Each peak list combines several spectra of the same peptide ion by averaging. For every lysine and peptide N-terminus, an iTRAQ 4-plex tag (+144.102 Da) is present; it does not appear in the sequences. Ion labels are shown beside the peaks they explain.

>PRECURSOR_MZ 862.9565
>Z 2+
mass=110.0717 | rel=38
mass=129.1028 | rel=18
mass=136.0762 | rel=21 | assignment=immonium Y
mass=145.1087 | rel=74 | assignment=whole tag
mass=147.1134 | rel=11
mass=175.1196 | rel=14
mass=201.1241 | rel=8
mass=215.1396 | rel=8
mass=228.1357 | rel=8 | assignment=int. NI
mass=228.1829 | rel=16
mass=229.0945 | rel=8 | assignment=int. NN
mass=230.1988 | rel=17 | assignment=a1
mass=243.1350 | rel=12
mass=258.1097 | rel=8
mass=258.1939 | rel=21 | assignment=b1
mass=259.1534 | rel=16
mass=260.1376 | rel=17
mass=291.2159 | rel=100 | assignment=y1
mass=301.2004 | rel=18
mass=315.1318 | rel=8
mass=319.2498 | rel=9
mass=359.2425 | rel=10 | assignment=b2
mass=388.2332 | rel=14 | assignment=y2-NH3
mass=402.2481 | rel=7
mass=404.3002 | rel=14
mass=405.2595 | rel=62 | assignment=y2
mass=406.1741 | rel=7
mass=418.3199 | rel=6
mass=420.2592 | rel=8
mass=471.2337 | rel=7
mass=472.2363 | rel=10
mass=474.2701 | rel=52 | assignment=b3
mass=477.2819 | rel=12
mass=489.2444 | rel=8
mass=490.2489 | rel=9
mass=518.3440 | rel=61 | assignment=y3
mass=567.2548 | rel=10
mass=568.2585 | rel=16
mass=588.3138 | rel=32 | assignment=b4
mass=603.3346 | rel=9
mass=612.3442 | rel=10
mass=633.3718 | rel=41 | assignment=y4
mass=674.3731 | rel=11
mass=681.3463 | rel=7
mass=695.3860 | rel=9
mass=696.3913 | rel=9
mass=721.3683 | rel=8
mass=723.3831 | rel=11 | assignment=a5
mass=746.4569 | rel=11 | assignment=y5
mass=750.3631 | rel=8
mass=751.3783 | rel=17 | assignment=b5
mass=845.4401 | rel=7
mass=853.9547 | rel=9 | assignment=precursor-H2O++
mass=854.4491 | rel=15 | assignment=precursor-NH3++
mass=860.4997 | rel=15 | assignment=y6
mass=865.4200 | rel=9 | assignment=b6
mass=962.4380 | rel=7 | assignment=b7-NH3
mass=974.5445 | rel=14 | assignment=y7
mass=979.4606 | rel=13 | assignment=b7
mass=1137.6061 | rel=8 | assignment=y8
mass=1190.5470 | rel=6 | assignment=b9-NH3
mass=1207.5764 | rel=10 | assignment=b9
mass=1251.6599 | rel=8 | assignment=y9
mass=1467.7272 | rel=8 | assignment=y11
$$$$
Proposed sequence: ITDNYNNIDINK, secure, 99%
Chemical formula: C69[13C]6H121N19[15N]2O25; Calculated monoisotopic mass: 1723.8984 Da; Matched intensity: 63%; Bonds covered: 11 of 11

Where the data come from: The sample was prepared from Plasmodium falciparum. Peptides were fragmented with HCD.